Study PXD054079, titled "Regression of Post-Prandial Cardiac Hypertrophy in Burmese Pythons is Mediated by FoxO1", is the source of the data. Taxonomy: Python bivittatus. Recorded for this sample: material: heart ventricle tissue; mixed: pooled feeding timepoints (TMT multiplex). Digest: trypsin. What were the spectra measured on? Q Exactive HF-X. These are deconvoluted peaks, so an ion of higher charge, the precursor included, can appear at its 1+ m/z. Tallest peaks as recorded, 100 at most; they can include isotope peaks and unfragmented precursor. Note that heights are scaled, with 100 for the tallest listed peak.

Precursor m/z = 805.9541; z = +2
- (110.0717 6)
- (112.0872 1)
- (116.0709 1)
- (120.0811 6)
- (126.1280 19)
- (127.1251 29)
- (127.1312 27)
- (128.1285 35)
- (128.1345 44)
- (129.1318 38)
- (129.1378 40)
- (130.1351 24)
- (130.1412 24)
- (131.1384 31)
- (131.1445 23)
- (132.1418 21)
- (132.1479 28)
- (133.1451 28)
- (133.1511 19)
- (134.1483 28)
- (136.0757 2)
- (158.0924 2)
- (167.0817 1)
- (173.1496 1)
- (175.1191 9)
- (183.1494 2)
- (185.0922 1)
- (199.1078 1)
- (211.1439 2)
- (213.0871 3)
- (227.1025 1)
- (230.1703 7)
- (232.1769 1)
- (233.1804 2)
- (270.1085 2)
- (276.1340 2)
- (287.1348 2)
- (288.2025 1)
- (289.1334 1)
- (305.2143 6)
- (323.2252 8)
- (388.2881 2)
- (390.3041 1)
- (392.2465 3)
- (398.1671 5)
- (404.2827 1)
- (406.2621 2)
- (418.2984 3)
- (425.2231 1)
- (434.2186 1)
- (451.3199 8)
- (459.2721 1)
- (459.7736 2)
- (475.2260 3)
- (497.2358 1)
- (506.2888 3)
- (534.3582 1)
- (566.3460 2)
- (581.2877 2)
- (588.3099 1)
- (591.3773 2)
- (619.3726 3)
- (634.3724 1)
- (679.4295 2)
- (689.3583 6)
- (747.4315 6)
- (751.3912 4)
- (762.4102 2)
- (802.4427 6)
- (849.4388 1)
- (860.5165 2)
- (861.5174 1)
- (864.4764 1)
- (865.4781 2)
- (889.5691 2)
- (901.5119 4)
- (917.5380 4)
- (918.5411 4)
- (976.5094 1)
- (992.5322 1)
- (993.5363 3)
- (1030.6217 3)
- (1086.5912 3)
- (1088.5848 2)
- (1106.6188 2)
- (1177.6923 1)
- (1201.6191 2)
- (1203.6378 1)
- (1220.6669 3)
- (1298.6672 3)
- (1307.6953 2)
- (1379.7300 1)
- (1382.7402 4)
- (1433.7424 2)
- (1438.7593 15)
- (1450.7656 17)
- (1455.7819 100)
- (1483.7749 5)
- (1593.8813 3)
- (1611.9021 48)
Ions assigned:
175.12  y1
434.22  y3
581.29  y4
751.39  y6
864.48  y7
992.53  y8
392.25  b1
506.29  b2
619.37  b3
747.43  b4
860.52  b5
917.54  b6
1030.62  b7
1177.69  b8
158.09  y1-NH3
289.13  y2-NH3
1088.58  y9-NH3
591.38  a3
112.09  immonium R-NH3
120.08  immonium F
305.21  tag ion
126.13  tag reporter
127.13  tag reporter
127.13  tag reporter
128.13  tag reporter
128.13  tag reporter
129.13  tag reporter
129.14  tag reporter
130.14  tag reporter
130.14  tag reporter
131.14  tag reporter
131.14  tag reporter
132.14  tag reporter
132.15  tag reporter
133.15  tag reporter
133.15  tag reporter
134.15  tag reporter
861.52  b5 isotope
918.54  b6 isotope
Candidate sequences:
  [TMTpro]-SNIQLGIFQMR (prob. 90%)
Modified residues: a TMTpro tag on the N-terminus | Formula: C65[13C]7H120N18[15N]2O19S | Explained intensity: 62% | Backbone bonds with an ion: 9 of 10 | Protein match: Complement component C9 (C9, A0A9F2R919) | Taxon: Python bivittatus | Order not fixed by the main ion series: Q9-M10